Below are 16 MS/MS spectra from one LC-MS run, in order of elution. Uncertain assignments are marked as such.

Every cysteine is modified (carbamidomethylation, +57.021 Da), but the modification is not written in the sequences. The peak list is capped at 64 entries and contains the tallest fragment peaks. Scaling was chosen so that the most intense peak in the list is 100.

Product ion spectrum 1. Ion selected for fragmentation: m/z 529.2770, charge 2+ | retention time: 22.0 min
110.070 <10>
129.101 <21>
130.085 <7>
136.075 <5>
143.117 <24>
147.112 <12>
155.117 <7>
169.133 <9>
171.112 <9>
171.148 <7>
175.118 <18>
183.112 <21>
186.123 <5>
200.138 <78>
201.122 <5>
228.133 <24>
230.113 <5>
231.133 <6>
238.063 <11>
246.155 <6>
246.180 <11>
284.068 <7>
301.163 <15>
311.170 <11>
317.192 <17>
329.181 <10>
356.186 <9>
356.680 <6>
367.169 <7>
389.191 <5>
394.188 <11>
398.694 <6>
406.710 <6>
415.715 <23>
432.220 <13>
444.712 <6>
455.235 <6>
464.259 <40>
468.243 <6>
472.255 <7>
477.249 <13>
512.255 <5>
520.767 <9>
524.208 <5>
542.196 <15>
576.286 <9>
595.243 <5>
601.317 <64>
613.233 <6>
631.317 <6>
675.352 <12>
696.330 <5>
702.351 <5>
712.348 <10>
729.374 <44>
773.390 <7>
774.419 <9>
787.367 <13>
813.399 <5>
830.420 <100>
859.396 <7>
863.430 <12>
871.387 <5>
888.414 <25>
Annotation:
175.118  y1 +R
246.155  y2 +A
317.192  y3 +A
464.259  y4 +F
601.317  y5 +H
301.163  y5++
729.374  y6 +Q
830.420  y7 +T
415.715  y7++
472.255  y8++ +L
228.133  b2 +NL
329.181  b3 +T
712.348  y6-NH3
356.680  y6-NH3++
813.399  y7-NH3
311.170  b3-H2O
576.286  b5-H2O
200.138  a2
520.767  precursor-NH3++
230.113  internal TQ
367.169  internal TQH
110.070  imm. H
Rank 1: NLTQHFAAR, probability 0.99
Source protein: Candidate beta-xylosidase Glycoside hydrolase family 39 (Fjoh_0776, A5FLV4)
Further peaks fit a co-eluting peptide: AVDAAHEAFK, 2+, precursor 529.76. Ions: y1 147.112, b2 171.112, y5 631.317, y6 702.351, y7 773.390, y8 888.414

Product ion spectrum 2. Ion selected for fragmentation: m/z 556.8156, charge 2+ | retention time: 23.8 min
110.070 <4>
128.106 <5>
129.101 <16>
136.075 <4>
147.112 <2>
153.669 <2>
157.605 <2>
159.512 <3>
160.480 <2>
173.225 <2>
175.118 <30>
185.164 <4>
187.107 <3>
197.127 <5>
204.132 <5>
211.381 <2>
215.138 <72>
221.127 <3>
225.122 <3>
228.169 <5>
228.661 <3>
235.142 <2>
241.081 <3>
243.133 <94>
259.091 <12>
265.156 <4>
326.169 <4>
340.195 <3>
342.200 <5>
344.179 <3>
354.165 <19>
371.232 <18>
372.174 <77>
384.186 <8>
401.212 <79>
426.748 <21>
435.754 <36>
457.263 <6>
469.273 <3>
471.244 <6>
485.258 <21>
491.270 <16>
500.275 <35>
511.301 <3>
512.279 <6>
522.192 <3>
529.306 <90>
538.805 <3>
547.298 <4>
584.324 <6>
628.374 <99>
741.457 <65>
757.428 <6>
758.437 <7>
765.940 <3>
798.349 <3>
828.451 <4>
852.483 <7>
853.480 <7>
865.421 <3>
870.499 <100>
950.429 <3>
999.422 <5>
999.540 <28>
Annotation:
175.118  y1 +R
401.212  y3 +PE
529.306  y4 +K
265.156  y4++
628.374  y5 +V
741.457  y6 +L
371.232  y6++
870.499  y7 +E
435.754  y7++
999.540  y8 +E
500.275  y8++
243.133  b2 +LE
372.174  b3 +E
485.258  b4 +L
584.324  b5 +V
384.186  y3-NH3
511.301  y4-H2O
512.279  y4-NH3
852.483  y7-H2O
853.480  y7-NH3
426.748  y7-H2O++
491.270  y8-H2O++
225.122  b2-H2O
354.165  b3-H2O
215.138  a2
344.179  a3
457.263  a4
228.169  internal VK
241.081  internal EE-H2O
259.091  internal EE
342.200  internal ELV
471.244  internal EELV
Rank 1: LEELVKPER, probability 0.99
Source protein: Ribosome-binding ATPase YchF (ychF, A5FH20)

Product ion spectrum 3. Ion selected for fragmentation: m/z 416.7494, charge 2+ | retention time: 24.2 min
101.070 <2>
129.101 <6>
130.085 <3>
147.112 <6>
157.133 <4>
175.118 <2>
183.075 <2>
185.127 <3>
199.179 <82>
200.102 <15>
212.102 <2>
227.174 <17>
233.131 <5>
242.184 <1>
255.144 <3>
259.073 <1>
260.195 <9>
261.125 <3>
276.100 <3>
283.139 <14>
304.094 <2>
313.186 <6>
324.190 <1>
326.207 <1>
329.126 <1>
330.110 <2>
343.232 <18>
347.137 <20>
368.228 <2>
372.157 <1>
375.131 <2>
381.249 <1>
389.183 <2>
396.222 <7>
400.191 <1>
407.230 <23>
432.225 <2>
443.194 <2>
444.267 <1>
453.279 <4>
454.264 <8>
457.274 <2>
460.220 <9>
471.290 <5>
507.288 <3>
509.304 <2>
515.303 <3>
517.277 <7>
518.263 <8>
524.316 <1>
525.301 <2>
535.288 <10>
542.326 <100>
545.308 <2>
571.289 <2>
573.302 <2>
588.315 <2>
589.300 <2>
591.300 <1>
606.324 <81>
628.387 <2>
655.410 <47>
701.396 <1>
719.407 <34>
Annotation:
147.112  y1 +K
260.195  y2 +L
407.230  y3 +M(+15.99)
535.288  y4 +Q
606.324  y5 +A
719.407  y6 +L
227.174  b2 +IL
573.302  b5 +AQM(+15.99)
129.101  y1-H2O
130.085  y1-NH3
242.184  y2-H2O
343.232  y3-CH4SO
471.290  y4-CH4SO
517.277  y4-H2O
518.263  y4-NH3
542.326  y5-CH4SO
589.300  y5-NH3
655.410  y6-CH4SO
509.304  b5-CH4SO
199.179  a2
545.308  a5
157.133  internal LA-CO
185.127  internal LA
200.102  internal AQ
233.131  internal M(+15.99)L-CO
261.125  internal M(+15.99)L
276.100  internal QM(+15.99)
313.186  internal LAQ
347.137  internal AQM(+15.99)
389.183  internal QM(+15.99)L
460.220  internal LAQM(+15.99)
101.070  imm. Q
Rank 1: ILAQM(+15.99)LK, probability 0.99
Source protein: Aconitase (Fjoh_1951, A5FII7)

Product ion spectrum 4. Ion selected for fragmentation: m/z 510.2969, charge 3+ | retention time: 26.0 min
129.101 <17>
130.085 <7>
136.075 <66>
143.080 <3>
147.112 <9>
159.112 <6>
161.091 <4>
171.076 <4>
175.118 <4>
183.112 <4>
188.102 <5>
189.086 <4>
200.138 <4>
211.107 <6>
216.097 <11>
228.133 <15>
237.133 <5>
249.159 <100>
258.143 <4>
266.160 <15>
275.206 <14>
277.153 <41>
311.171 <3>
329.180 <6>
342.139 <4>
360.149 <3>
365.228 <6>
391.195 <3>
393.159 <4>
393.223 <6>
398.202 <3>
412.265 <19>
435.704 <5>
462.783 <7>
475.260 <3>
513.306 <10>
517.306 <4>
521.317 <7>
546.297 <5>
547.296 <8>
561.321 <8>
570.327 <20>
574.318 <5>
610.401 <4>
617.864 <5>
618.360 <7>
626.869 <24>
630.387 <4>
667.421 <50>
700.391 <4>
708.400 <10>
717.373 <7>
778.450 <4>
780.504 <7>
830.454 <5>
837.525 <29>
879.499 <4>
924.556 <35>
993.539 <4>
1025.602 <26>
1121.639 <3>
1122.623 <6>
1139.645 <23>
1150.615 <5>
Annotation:
147.112  y1 +K
275.206  y2 +K
412.265  y3 +H
610.401  y5 +VV
667.421  y6 +G
780.504  y7 +I
837.525  y8 +G
924.556  y9 +S
462.783  y9++
1025.602  y10 +T
513.306  y10++
1139.645  y11 +N
570.327  y11++
626.869  y12++ +I
708.400  y13++ +Y
277.153  b2 +IY
129.101  y1-H2O
130.085  y1-NH3
1121.639  y11-H2O
1122.623  y11-NH3
561.321  y11-H2O++
617.864  y12-H2O++
618.360  y12-NH3++
249.159  a2
161.091  internal TS-CO
171.076  internal TS-H2O
188.102  internal NT-CO
189.086  internal TS
200.138  internal IN-CO
216.097  internal NT
228.133  internal IN
237.133  internal VH
258.143  internal SGI
266.160  internal HK
311.171  internal INT-H2O
329.180  internal INT
360.149  internal NTSG
365.228  internal VHK
391.195  internal YIN
393.223  internal GVVH
136.075  imm. Y
Rank 1: IYINTSGIGVVHKK, probability 0.99
Source protein: Hydrogenase expression/formation protein HypE (Fjoh_3902, A5FD00)

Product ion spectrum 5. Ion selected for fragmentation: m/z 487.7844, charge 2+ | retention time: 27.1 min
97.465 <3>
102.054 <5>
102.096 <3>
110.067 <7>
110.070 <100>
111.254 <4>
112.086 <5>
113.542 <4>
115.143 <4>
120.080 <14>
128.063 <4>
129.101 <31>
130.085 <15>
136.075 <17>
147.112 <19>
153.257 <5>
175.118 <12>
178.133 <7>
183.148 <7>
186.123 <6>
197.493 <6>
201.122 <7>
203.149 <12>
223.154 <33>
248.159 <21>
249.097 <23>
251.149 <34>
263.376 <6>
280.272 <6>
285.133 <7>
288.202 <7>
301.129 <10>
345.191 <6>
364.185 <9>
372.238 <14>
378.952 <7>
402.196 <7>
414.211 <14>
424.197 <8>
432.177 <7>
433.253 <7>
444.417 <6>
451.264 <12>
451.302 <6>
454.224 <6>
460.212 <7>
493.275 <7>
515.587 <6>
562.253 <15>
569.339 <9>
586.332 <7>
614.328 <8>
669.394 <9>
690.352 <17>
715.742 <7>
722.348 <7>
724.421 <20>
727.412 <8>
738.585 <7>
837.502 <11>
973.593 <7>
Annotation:
147.112  y1 +K
248.159  y2 +T
724.421  y6
837.502  y7 +L
251.149  b2 +HL
451.264  b4 +SL
614.328  b5 +Y
727.412  b6 +L
129.101  y1-H2O
130.085  y1-NH3
433.253  b4-H2O
223.154  a2
586.332  a5
201.122  internal LS
364.185  internal SLY
110.070  imm. H
136.075  imm. Y
Rank 1: HLSLYLTK, probability 0.99
Source protein: YobI-like P-loop NTPase domain-containing protein (Fjoh_3146, A5FF60)

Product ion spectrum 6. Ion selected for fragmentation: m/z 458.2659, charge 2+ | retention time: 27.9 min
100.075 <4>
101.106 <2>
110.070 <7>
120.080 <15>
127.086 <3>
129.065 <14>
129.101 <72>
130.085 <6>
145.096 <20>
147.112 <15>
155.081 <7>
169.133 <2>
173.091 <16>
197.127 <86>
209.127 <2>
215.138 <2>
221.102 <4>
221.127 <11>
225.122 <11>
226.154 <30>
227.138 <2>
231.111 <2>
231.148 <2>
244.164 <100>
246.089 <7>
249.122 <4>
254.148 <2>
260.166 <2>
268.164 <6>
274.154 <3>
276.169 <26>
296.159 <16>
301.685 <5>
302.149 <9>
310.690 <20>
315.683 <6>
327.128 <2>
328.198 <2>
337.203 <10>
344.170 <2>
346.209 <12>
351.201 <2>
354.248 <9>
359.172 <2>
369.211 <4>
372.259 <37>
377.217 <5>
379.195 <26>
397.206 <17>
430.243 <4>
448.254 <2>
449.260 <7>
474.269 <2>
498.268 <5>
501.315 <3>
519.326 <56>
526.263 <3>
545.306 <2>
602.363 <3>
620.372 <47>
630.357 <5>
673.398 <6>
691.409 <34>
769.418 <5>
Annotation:
147.112  y1 +K
244.164  y2 +P
372.259  y3 +K
519.326  y4 +F
260.166  y4++
620.372  y5 +T
310.690  y5++
691.409  y6 +A
346.209  y6++
225.122  b2 +(-17.03)-QI
296.159  b3 +A
397.206  b4 +T
769.418  b7 +FKP
129.101  y1-H2O
130.085  y1-NH3
226.154  y2-H2O
227.138  y2-NH3
354.248  y3-H2O
501.315  y4-H2O
602.363  y5-H2O
301.685  y5-H2O++
673.398  y6-H2O
337.203  y6-H2O++
379.195  b4-H2O
526.263  b5-H2O
197.127  a2
268.164  a3
369.211  a4
449.260  precursor-H2O++
145.096  internal AT-CO
155.081  internal AT-H2O
173.091  internal AT
221.127  internal TF-CO
231.111  internal TF-H2O
249.122  internal TF
276.169  internal FK
377.217  internal TFK
448.254  internal ATFK
474.269  internal TFKP
101.106  imm. K
120.080  imm. F
Rank 1: (-17.03)-QIATFKPK, probability 0.99
Source protein: Tryptophan 2 3-dioxygenase (Vermilion)-like protein (Fjoh_0731, A5FM08)

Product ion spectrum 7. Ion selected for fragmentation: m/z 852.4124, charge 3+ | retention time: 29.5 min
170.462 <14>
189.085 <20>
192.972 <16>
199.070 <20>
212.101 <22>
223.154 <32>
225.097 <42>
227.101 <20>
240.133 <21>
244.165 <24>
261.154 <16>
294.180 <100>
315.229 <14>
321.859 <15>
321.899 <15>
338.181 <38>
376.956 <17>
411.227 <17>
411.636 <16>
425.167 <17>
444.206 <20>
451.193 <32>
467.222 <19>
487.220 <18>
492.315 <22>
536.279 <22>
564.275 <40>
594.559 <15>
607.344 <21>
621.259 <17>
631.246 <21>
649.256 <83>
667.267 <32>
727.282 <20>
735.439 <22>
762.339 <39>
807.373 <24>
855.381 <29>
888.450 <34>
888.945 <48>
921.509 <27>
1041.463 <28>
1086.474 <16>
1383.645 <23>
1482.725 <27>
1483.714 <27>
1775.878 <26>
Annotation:
294.180  y2 +FK
492.315  y4 +VV
607.344  y5 +D
735.439  y6 +K
921.509  y7 +W
1775.878  y14
888.450  y14++
667.267  b6
199.070  b2-H2O
425.167  b4-H2O
649.256  b6-H2O
762.339  b7-H2O
487.220  b9-H2O++
189.085  a2
338.181  internal SHI
451.193  internal PESH
467.222  internal ESHI
564.275  internal PESHI
727.282  internal PNEEQE
888.945  y14++ iso1
Rank 1: ESPESHIPNEEQEKWKDVVFK, probability 0.90
Source protein: Mobilization protein (Fjoh_3591, A5FDV6)

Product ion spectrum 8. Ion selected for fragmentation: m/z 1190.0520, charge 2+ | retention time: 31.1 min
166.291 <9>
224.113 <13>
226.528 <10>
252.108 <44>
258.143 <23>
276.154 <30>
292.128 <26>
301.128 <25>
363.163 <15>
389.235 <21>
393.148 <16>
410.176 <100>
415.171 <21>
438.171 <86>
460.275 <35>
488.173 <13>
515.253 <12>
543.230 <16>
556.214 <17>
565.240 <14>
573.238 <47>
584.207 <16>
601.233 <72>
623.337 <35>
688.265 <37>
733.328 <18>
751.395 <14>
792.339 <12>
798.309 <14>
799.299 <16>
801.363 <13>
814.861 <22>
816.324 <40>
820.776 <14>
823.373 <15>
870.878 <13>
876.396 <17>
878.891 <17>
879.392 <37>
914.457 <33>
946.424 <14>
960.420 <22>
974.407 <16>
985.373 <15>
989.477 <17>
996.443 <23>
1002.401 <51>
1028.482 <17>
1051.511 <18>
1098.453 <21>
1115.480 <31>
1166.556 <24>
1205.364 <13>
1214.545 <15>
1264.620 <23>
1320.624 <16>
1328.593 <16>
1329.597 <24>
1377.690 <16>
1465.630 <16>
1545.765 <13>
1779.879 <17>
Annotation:
276.154  y2 +EK
389.235  y3 +I
460.275  y4 +A
623.337  y5 +Y
751.395  y6 +Q
914.457  y7 +Y
1051.511  y8 +H
1264.620  y10 +VN
438.171  b4
601.233  b5 +Y
688.265  b6 +S
816.324  b7 +Q
1002.401  b8 +W
1115.480  b9 +I
1214.545  b10 +V
1328.593  b11 +N
733.328  b12++ +H
814.861  b13++ +Y
878.891  b14++ +Q
960.420  b15++ +Y
258.143  y2-H2O
1545.765  y12-H2O
584.207  b5-NH3
798.309  b7-H2O
799.299  b7-NH3
985.373  b8-NH3
1098.453  b9-NH3
410.176  a4
573.238  a5
974.407  a8
224.113  internal NH-CO
252.108  internal NH
292.128  internal YQ
301.128  internal HY
363.163  internal QYA
415.171  internal NHY
543.230  internal NHYQ
565.240  internal YSQW
1329.597  b11 iso1
Rank 1: GENHYSQWIVNHYQYAIEK, probability 0.99
Source protein: Candidate alpha-glucosidase Glycoside hydrolase family 97 (Fjoh_1400, A5FK37)

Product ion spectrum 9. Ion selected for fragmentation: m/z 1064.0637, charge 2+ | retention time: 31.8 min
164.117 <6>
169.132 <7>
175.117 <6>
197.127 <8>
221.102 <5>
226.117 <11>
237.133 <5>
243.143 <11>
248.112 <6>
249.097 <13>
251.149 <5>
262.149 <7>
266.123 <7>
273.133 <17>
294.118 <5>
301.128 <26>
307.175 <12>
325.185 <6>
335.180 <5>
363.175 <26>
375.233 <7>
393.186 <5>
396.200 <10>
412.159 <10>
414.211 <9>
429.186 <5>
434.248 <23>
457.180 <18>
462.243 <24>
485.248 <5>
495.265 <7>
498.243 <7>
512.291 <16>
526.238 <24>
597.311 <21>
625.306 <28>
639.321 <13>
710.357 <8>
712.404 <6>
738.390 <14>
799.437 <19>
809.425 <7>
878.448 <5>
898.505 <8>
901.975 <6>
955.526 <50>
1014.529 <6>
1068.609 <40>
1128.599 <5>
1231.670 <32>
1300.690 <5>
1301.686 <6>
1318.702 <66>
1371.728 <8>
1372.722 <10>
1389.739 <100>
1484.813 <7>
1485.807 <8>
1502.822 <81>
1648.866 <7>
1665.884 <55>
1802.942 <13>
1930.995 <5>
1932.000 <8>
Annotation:
175.117  y1 +R
262.149  y2 +S
375.233  y3 +L
512.291  y4 +H
712.404  y6 +TV
799.437  y7 +S
898.505  y8 +V
955.526  y9 +G
1068.609  y10 +L
1231.670  y11 +Y
1318.702  y12 +S
1389.739  y13 +A
1502.822  y14 +I
1665.884  y15 +Y
1802.942  y16 +H
901.975  y16++
1930.995  y17 +Q
1014.529  y18++ +P
197.127  b2 +VP
325.185  b3 +Q
462.243  b4 +H
625.306  b5 +Y
738.390  b6 +I
809.425  b7 +A
495.265  y4-NH3
1300.690  y12-H2O
1301.686  y12-NH3
1371.728  y13-H2O
1372.722  y13-NH3
1484.813  y14-H2O
1485.807  y14-NH3
1648.866  y15-NH3
307.175  b3-H2O
878.448  b8-H2O
169.132  a2
434.248  a4
597.311  a5
226.117  internal PQ
237.133  internal VH
251.149  internal HL
266.123  internal QH
273.133  internal HY-CO
301.128  internal HY
363.175  internal PQH
414.211  internal HYI
429.186  internal QHY
485.248  internal HYIA
526.238  internal PQHY
639.321  internal PQHYI
710.357  internal PQHYIA
1932.000  y17 iso1
Rank 1: VPQHYIASYLGVSTVHLSR, probability 0.99
Source protein: Cyclic nucleotide-binding protein (Fjoh_2842, A5FFZ9)

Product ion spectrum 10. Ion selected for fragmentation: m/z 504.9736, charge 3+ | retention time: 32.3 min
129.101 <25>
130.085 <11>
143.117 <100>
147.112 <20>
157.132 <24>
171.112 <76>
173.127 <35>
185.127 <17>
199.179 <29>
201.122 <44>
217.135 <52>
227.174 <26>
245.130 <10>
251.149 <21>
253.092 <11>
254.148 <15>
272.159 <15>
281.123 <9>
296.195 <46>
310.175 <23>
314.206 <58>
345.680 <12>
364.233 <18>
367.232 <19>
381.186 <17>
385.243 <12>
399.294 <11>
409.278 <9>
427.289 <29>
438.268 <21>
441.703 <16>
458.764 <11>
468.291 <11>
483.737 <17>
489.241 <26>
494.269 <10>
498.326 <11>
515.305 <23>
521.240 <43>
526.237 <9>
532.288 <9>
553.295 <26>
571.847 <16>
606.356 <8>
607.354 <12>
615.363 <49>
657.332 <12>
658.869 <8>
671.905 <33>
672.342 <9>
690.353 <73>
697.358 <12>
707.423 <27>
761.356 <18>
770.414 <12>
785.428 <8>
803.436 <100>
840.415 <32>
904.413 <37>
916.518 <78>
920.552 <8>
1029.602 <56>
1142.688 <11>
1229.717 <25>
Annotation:
147.112  y1 +K
310.175  y2 +Y
438.268  y3 +K
553.295  y4 +D
690.353  y5 +H
345.680  y5++
803.436  y6 +L
916.518  y7 +I
458.764  y7++
1029.602  y8 +L
515.305  y8++
1142.688  y9 +L
571.847  y9++
1229.717  y10 +S
615.363  y10++
671.905  y11++ +L
707.423  y12++ +A
171.112  b2 +VA
129.101  y1-H2O
130.085  y1-NH3
672.342  y5-H2O
785.428  y6-H2O
606.356  y10-H2O++
143.117  a2
157.132  internal AL-CO
173.127  internal LS-CO
185.127  internal AL
199.179  internal LL-CO
201.122  internal LS
227.174  internal LL
251.149  internal LH
253.092  internal HD
254.148  internal ALS-H2O
272.159  internal ALS
296.195  internal LSL-H2O
314.206  internal LSL
364.233  internal ILH
381.186  internal HDK
385.243  internal ALSL
427.289  internal LSLL
494.269  internal LHDK
Rank 1: VALSLLILHDKYK, probability 0.99
Source protein: Transcriptional regulator, Crp/Fnr family (Fjoh_4447, A5FBG9)

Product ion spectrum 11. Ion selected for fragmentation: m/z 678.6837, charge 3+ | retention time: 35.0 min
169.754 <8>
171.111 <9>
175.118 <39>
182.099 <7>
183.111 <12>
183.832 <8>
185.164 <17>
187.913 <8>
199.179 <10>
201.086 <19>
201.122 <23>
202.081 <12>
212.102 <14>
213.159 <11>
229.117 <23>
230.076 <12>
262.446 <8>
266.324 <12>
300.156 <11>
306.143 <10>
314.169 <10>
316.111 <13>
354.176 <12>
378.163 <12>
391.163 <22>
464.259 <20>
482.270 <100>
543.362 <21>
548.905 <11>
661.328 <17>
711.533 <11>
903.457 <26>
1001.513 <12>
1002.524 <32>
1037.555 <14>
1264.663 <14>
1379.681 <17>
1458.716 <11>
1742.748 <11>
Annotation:
175.118  y1 +R
903.457  y7
1002.524  y8 +V
1264.663  y10 +YV
1379.681  y11 +D
229.117  b2 +LD
300.156  b3 +A
201.122  a2
314.169  internal AEL
316.111  internal DAE
378.163  internal DYV
Rank 1: LDAELLDYVVENNDKKR, probability 0.90
Source protein: Probable RNA 2'-phosphotransferase (kptA, A5FLZ4)

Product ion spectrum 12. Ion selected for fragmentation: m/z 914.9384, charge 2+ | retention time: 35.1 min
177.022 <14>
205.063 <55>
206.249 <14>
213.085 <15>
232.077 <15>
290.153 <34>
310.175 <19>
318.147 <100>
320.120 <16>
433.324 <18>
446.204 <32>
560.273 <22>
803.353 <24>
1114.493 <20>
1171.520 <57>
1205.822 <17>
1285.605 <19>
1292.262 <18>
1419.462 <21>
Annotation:
310.175  y2 +YK
560.273  y4 +SY
803.353  y6 +NE
1114.493  y9 +PDV
1171.520  y10 +G
205.063  b2 +M(+15.99)G
318.147  b3 +L
446.204  b4 +Q
290.153  a3
213.085  internal PD
Rank 1: M(+15.99)GLQVLGPDVNESYYK, probability 0.99
Source protein: DNA polymerase III subunit alpha (Fjoh_1310, A5FKC9)

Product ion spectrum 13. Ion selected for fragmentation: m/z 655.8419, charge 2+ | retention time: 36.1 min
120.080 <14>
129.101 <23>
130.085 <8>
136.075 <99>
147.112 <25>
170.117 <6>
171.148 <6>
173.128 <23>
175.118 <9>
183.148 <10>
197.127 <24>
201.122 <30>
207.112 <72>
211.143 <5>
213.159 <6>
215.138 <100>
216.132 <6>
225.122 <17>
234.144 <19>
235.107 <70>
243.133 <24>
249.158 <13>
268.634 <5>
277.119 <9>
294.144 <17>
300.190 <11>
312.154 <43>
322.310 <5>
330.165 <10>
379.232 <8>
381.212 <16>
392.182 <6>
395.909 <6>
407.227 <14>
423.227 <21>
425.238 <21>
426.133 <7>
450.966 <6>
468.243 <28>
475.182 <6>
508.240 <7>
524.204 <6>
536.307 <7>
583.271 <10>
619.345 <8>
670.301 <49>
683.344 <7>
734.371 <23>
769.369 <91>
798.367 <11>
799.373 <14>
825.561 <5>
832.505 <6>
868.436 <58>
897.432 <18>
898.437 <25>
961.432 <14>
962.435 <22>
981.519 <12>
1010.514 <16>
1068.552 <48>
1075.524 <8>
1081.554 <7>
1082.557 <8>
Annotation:
147.112  y1 +K
234.144  y2 +S
381.212  y3 +F
468.243  y4 +S
583.271  y5 +D
670.301  y6 +S
769.369  y7 +V
868.436  y8 +V
981.519  y9 +L
1068.552  y10 +S
243.133  b2 +EI
330.165  b3 +S
129.101  y1-H2O
130.085  y1-NH3
216.132  y2-H2O
225.122  b2-H2O
312.154  b3-H2O
425.238  b4-H2O
215.138  a2
173.128  internal IS-CO
201.122  internal IS
207.112  internal SF-CO
213.159  internal LV
235.107  internal SF
300.190  internal SLV
120.080  imm. F
Rank 1: EISLVVSDSFSK, probability 0.99
Source protein: Transcriptional regulator, LysR family (Fjoh_4028, A5FCM7)

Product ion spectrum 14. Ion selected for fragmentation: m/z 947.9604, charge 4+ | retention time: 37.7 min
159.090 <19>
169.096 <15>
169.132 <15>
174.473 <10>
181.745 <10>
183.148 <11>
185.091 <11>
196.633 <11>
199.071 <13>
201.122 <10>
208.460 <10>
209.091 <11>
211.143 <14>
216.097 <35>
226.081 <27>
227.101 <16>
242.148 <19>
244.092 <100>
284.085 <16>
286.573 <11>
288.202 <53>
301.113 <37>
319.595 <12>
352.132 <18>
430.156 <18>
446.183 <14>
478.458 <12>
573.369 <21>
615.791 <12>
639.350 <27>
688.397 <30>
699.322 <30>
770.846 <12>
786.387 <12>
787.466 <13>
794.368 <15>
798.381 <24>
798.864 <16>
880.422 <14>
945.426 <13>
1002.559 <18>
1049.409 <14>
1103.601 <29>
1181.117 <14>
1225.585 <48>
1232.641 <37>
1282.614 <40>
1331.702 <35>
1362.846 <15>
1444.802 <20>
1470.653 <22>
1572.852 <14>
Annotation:
573.369  y5
688.397  y6 +D
787.466  y7 +V
1002.559  y9 +SQ
1103.601  y10 +T
1232.641  y11 +E
1331.702  y12 +V
1444.802  y13 +I
1572.852  y14 +Q
244.092  b2 +NE
301.113  b3 +G
430.156  b4 +E
226.081  b2-H2O
284.085  b3-NH3
216.097  a2
201.122  internal SL
209.091  internal EP-H2O
227.101  internal EP
242.148  internal LQ
446.183  internal ETSQ
159.090  imm. W
Rank 1: NEGEPGGGPFWVM(+15.99)NDKGEVSLQIVETSQVDLANKK, probability 0.90
Source protein: ATPase/kinase involved in NAD metabolism-like protein (Fjoh_1586, A5FJJ4)

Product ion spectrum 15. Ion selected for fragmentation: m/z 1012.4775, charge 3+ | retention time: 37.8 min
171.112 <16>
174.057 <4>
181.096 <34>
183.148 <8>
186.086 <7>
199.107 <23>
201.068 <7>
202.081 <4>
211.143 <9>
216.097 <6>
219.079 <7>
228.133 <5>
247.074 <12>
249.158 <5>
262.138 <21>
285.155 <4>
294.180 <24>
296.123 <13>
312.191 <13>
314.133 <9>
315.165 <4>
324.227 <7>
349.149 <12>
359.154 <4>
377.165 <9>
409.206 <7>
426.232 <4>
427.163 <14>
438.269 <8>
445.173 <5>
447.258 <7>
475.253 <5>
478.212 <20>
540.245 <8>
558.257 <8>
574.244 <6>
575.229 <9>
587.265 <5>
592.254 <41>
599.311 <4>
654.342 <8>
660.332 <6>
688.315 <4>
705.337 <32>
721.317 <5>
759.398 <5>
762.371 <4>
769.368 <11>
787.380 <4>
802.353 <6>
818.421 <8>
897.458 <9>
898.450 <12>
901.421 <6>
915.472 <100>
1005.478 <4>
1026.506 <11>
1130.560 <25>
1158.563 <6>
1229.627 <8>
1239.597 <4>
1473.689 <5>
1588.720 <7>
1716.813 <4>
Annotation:
262.138  y2 +DK
377.165  y3 +D
478.212  y4 +T
592.254  y5 +N
705.337  y6 +L
818.421  y7 +L
915.472  y8 +P
1130.560  y10 +SQ
1229.627  y11 +V
1473.689  y13 +DE
1588.720  y14 +D
1716.813  y15 +K
1239.597  y22++
247.074  b2 +MD
445.173  b4 +PT
558.257  b5 +L
721.317  b6 +Y
359.154  y3-H2O
574.244  y5-H2O
575.229  y5-NH3
688.315  y6-NH3
897.458  y8-H2O
898.450  y8-NH3
1026.506  y9-NH3
427.163  b4-H2O
540.245  b5-H2O
219.079  a2
171.112  internal PT-CO
181.096  internal PT-H2O
183.148  internal PL-CO
186.086  internal GQ
199.107  internal PT
202.081  internal SN
211.143  internal PL
216.097  internal SQ
228.133  internal QV
285.155  internal GQV
294.180  internal PTL-H2O
296.123  internal DPT-H2O
312.191  internal PTL
314.133  internal DPT
315.165  internal QVS
324.227  internal PLL
349.149  internal YGQ
426.232  internal SQPL
438.269  internal PLLN
475.253  internal PTLY
654.342  internal PLLNTD
660.332  internal PTLYGQ
Rank 1: MDPTLYGQVSNLKDDEVSQPLLNTDDK, probability 0.99
Source protein: PpiC-type peptidyl-prolyl cis-trans isomerase (Fjoh_1949, A5FII5)

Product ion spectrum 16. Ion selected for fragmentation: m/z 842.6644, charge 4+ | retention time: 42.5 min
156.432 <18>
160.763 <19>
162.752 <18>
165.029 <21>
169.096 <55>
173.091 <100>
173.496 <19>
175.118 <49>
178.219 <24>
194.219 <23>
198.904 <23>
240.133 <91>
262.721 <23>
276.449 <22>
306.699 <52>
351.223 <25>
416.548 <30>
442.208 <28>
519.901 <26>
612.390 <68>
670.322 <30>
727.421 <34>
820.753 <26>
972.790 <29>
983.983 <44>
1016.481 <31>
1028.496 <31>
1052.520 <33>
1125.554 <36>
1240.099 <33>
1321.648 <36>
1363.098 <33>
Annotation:
175.118  y1 +R
612.390  y5
306.699  y5++
727.421  y6 +D
173.091  b2 +TA
240.133  internal PAA
Rank 1: TALPAAM(+15.99)AVEVFHNFSLVHDDIMDDAPLRR, probability 0.30; TALPAAMAVEVFHNFSLVHDDIM(+15.99)DDAPLRR, probability 0.30; anything else, probability 0.40

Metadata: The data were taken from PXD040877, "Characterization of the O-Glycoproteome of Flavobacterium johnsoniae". Organism of origin: Flavobacterium johnsoniae UW101. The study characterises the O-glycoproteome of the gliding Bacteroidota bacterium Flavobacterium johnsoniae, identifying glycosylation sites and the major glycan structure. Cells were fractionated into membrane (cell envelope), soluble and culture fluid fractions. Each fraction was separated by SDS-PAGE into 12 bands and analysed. Sample conditions: strain: UW101; material: soluble fraction; extract: SDS-PAGE gel bands, trypsin digest. Cleaved with trypsin. Instrument used: Orbitrap Fusion Lumos.